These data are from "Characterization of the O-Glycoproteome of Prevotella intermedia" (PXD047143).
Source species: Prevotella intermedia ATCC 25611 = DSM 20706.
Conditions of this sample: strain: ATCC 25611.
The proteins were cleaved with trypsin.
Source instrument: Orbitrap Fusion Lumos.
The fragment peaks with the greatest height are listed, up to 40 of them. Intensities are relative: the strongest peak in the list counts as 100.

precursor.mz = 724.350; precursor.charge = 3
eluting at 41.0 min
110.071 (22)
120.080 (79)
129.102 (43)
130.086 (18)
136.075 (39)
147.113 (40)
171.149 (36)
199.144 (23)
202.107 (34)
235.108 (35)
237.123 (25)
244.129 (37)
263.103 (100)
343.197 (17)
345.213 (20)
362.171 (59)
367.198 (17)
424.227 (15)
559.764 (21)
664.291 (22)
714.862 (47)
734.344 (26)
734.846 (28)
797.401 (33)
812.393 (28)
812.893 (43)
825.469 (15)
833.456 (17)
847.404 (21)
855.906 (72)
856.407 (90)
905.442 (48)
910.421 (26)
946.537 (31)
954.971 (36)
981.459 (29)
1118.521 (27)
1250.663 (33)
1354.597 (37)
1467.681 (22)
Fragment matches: no ion series assigned
Sequence: unassigned
Observed mass: 2170.028 Da